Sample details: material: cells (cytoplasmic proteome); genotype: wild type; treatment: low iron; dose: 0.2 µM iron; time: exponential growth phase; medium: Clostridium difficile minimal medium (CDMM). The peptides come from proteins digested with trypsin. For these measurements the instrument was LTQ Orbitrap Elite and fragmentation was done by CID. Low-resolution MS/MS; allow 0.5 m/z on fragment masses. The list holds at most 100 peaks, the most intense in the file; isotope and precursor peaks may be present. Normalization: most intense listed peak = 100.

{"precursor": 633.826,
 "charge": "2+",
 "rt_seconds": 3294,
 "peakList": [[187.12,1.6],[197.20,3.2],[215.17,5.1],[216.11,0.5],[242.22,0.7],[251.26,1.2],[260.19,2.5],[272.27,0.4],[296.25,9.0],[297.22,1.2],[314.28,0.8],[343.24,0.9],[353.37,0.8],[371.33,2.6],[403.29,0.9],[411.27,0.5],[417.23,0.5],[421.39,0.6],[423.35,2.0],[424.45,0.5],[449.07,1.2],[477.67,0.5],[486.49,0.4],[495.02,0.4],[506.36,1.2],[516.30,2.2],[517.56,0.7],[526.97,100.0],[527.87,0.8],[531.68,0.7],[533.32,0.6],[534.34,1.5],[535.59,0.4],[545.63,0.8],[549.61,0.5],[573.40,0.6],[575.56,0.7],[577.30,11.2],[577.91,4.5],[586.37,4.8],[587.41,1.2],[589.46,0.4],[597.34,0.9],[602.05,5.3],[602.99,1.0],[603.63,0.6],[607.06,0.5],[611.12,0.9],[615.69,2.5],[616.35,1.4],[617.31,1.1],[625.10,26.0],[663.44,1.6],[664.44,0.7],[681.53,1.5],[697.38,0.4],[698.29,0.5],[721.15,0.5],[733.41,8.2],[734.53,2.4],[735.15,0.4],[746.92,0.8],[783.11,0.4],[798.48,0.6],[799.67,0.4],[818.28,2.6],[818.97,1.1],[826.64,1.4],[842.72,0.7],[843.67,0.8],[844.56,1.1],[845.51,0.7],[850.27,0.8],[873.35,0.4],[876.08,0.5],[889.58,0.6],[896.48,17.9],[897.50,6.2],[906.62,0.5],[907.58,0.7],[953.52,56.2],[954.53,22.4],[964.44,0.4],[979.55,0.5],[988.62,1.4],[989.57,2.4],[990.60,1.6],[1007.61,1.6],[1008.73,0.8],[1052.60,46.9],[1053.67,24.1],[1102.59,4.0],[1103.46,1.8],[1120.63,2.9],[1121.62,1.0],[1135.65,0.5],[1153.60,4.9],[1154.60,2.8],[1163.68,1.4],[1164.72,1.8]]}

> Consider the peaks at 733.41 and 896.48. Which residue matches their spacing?
The step is 163.07; tyrosine (Y) has residue mass 163.06 and matches it.

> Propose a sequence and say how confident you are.
1. ITVGYM[Oxidation]YYLK, 99%

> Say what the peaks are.
526.97 is y8²⁺ | 953.52 is y7 | 1052.60 is y8 | 625.10 is p-H2O²⁺ | 1053.67 is y8 iso1 | 954.53 is y7 iso1 | 896.48 is y6 | 577.30 is y9²⁺ | 296.25 is b3-H2O | 733.41 is y5 | 897.50 is y6 iso1 | 215.17 is b2 | 1153.60 is y9 | 586.37 is y4 | 1102.59 is b9-H2O | 197.20 is b2-H2O | 1120.63 is b9 | 1154.60 is y9 iso1 | 371.33 is b4 | 260.19 is y2 | 734.53 is y5 iso1 | 989.57 is b8-H2O | 516.30 is b5-H2O | 1103.46 is b9-H2O iso1 | 990.60 is b8-H2O iso1 | 587.41 is y4 iso1 | 1121.62 is b9 iso1

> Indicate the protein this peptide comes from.
DNA-directed RNA polymerase subunit beta (rpoB, Q18CF1), residues 1043 to 1052.

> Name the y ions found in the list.
y2, y4, y5, y6, y7, y8 and y9.